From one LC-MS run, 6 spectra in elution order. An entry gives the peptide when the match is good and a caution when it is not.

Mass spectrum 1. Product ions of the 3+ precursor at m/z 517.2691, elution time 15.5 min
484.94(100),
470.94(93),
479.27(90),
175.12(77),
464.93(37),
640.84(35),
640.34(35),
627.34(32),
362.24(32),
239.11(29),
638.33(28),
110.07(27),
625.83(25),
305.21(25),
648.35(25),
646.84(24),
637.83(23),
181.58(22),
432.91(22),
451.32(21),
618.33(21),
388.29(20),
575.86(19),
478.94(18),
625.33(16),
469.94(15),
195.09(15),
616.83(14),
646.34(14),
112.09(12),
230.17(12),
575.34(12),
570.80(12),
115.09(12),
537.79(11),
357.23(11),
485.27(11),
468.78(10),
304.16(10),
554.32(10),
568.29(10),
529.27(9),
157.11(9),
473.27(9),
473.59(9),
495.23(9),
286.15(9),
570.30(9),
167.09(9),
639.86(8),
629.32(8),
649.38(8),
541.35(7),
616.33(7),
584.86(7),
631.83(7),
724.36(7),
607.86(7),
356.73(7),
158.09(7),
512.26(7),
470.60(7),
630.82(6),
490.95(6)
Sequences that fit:
#1 (+304.21)-GPPRGPGS(+79.97)RER - 0.90
Modifications: a TMTpro tag on the N-terminus and phosphorylation on S8
Molecular formula: C55[13C]7H106N21[15N]2O21P
Theoretical neutral mass: 1548.7847 Da
Precursor mass error: +0.5 ppm
Marked peaks: 175.12: y1, 304.16: y2, 362.24: b1, 356.73: b4(2+), 157.11: y1-H2O, 158.09: y1-NH3, 286.15: y2-H2O, 112.09: imm R-NH3, 305.21: cleaved tag

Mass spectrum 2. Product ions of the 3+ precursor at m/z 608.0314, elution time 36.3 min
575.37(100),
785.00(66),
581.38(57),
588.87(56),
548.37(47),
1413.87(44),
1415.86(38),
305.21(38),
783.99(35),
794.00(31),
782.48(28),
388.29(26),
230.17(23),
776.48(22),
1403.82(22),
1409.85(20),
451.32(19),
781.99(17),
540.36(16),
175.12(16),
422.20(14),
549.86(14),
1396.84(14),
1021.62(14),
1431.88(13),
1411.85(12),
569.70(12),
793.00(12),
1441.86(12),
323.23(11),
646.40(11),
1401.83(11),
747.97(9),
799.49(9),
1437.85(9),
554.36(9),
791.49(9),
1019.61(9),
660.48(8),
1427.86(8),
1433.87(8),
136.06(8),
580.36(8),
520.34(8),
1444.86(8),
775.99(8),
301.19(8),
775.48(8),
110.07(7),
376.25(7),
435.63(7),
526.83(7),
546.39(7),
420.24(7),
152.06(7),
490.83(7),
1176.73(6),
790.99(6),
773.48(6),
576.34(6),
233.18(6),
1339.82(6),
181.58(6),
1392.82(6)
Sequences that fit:
#1 (+304.21)-DRK(+304.21)VS(+79.97)PK(+304.21) - 0.99
Modifications: a TMTpro tag on the N-terminus, a TMTpro tag on K3, phosphorylation on S5 and a TMTpro tag on K7
Molecular formula: C59[13C]21H140N15[15N]6O23P
Theoretical neutral mass: 1821.0695 Da
Precursor mass error: +1.6 ppm
Marked peaks: 451.32: y1, 548.37: y2, 420.24: b1, 576.34: b2, 554.36: b4(2+), 1176.73: b5-H3PO4, 588.87: b5-H3PO4(2+), 575.37: prec-H3PO4(3+), 305.21: cleaved tag

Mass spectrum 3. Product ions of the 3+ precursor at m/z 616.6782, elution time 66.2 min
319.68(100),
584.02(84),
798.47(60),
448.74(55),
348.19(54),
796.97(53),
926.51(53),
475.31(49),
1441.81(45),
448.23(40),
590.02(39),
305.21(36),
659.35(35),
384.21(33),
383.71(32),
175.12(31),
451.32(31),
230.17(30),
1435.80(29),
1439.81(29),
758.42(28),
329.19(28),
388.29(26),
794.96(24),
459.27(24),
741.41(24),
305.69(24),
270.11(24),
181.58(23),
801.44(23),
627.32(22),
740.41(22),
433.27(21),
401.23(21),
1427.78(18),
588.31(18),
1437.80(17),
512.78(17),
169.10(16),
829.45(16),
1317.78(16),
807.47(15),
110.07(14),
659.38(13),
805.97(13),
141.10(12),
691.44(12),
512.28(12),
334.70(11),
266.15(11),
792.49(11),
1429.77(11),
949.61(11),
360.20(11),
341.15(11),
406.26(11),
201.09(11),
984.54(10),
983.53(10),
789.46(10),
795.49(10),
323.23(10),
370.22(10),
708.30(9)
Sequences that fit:
#1 (+304.21)-ADFVIIPAEGIENR - 0.60
#2 (+304.21)-GAGSARGARGTAAAAAAR picked at isotope +1 - 0.10
Another sequence also explains some of the peaks.
Marked peaks for the leading candidate: 175.12: y1, 266.15: y4(2+), 588.31: y5, 305.21: cleaved tag

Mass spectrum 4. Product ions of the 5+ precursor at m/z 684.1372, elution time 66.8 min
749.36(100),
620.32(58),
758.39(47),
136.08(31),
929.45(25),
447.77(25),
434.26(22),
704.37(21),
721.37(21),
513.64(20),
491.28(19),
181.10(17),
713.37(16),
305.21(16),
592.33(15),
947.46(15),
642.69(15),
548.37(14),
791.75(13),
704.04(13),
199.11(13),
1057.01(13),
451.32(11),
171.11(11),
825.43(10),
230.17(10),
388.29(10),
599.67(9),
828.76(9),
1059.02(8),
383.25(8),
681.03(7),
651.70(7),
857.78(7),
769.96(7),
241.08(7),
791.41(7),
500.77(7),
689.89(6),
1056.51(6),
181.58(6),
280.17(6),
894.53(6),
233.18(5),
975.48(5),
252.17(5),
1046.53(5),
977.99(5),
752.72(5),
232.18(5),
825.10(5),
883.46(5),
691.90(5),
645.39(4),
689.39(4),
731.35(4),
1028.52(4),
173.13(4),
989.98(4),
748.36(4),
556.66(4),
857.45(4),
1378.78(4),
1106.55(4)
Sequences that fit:
#1 (+304.21)-EGEEPTVYS(+79.97)DEEEPK(+304.21)DESARK(+304.21) - 0.85
#2 (+304.21)-EGEEPTVY(+79.97)SDEEEPK(+304.21)DESARK(+304.21) - 0.10
Too few site-determining ions to place the modification firmly.
Modifications: a TMTpro tag on the N-terminus, phosphorylation on S9, a TMTpro tag on K15 and a TMTpro tag on K21
Molecular formula: C124[13C]21H230N29[15N]6O56P
Theoretical neutral mass: 3415.6490 Da
Precursor mass error: +0.2 ppm
Marked peaks for the leading candidate: 451.32: y1, 383.25: y4(2+), 894.53: y5, 447.77: y5(2+), 769.96: y8(2+), 513.64: y8(3+), 556.66: y9(3+), 599.67: y10(3+), 642.69: y11(3+), 681.03: y12(3+), 434.26: b1, 491.28: b2, 620.32: b3, 749.36: b4, 947.46: b6, 1046.53: b7, 731.35: b4-H2O, 929.45: b6-H2O, 1028.52: b7-H2O, 592.33: a3, 721.37: a4, 171.11: internal PT-CO, 181.10: internal PT-H2O, 199.11: internal PT, 645.39: internal PK(+304.21)D, 136.08: imm Y, 305.21: cleaved tag

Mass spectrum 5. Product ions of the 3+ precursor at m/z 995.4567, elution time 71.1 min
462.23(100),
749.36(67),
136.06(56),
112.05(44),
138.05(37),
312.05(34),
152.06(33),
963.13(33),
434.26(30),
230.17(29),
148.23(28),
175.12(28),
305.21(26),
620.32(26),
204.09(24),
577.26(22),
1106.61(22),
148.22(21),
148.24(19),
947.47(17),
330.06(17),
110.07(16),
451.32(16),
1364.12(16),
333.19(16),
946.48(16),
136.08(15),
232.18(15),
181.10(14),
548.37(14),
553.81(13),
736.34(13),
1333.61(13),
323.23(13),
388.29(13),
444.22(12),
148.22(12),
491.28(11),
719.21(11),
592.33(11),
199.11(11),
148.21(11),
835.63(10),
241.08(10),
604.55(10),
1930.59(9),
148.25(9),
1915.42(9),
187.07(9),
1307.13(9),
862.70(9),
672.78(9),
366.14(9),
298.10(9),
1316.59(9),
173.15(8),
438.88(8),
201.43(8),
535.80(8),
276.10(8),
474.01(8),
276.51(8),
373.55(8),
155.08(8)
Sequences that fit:
#1 (+304.21)-EGEEPTVY(+79.97)SDEEEPK(+304.21)DESAR - 0.55
#2 (+304.21)-EGEEPTVYS(+79.97)DEEEPK(+304.21)DESAR - 0.35
Too few site-determining ions to place the modification firmly.
Marked peaks for the leading candidate: 175.12: y1, 333.19: y3, 462.23: y4, 577.26: y5, 1106.61: y7, 553.81: y7(2+), 434.26: b1, 491.28: b2, 620.32: b3, 749.36: b4, 947.47: b6, 444.22: y4-H2O, 592.33: a3, 136.08: imm Y, 305.21: cleaved tag

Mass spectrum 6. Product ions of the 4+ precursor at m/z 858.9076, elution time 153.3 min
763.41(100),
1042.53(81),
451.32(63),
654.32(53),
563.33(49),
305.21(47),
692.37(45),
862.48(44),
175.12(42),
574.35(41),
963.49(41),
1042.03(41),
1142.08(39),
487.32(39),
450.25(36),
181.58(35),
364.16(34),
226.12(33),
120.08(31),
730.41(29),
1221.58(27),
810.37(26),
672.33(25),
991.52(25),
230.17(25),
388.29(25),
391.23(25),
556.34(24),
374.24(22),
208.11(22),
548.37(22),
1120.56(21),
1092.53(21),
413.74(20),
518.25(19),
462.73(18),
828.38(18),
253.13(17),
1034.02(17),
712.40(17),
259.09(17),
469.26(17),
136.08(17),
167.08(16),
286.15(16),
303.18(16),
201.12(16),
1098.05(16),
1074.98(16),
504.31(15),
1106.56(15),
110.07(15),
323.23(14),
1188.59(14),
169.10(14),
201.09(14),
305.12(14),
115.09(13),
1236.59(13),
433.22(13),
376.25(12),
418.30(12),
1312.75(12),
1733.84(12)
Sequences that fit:
#1 (+304.21)-S(+79.97)LSSS(+79.97)PQAQPPRPAELSDEEVAELFQR - 0.85
#2 (+304.21)-S(+79.97)LSS(+79.97)SPQAQPPRPAELSDEEVAELFQR - 0.15
Too few site-determining ions to place the modification firmly.
Modifications: a TMTpro tag on the N-terminus, phosphorylation on S1 and phosphorylation on S5
Molecular formula: C135[13C]7H229N37[15N]2O55P2
Theoretical neutral mass: 3431.5972 Da
Precursor mass error: +1.2 ppm
Marked peaks for the leading candidate: 175.12: y1, 303.18: y2, 450.25: y3, 563.33: y4, 692.37: y5, 763.41: y6, 862.48: y7, 991.52: y8, 1120.56: y9, 1042.03: y18(2+), 672.33: b3, 286.15: y2-NH3, 433.22: y3-NH3, 487.32: b2-H3PO4, 574.35: b3-H3PO4, 654.32: b3-H2O, 828.38: b5-H3PO4, 120.08: imm F, 305.21: cleaved tag, 1042.53: y18(2+) 13C

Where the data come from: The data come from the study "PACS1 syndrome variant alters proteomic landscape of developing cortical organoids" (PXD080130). The biological material was derived from Homo sapiens. Sample details: material: cortical organoids. Digestion was done with trypsin. How were the spectra acquired? On Orbitrap Fusion Lumos, using HCD.